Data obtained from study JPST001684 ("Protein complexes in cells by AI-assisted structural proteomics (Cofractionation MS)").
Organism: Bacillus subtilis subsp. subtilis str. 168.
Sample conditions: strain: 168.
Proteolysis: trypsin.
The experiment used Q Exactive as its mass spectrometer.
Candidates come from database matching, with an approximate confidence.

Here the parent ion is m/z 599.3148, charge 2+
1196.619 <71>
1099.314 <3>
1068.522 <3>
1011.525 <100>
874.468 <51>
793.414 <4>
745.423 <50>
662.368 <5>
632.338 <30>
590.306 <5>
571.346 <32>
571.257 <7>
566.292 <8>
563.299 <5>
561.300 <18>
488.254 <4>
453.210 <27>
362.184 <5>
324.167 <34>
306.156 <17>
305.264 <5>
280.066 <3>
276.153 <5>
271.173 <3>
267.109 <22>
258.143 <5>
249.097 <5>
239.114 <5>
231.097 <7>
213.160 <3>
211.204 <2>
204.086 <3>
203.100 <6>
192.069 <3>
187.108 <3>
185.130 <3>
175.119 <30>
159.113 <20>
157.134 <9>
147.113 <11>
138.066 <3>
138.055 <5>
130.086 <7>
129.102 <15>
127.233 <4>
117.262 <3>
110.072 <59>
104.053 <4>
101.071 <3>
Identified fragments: 175.119 [y1 +R] | 561.300 [y5] | 632.338 [y6 +A] | 745.423 [y7 +L] | 874.468 [y8 +E] | 1011.525 [y9 +H] | 187.108 [b2 +SV] | 324.167 [b3 +H] | 453.210 [b4 +E] | 566.292 [b5 +L] | 306.156 [b3-H2O] | 159.113 [a2] | 590.306 [prec-H2O²⁺] | 157.134 [LA-CO internal] | 185.130 [LA internal] | 239.114 [HE-CO internal] | 249.097 [HE-H2O internal] | 267.109 [HE internal] | 110.072 [Imm-H]
Peptide: SVHELAGTLDR, probability 99%
Modified residues: none; Calculated monoisotopic mass: 1196.6149 Da; Error: +0.1 ppm; Intensity explained: 67%; Bond coverage: 6 of 10; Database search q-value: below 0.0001; Source protein: Enoyl-[acyl-carrier-protein] reductase [NADH] FabI (fabI, P54616); Residues the ladder does not order: S1-V2, G7-D10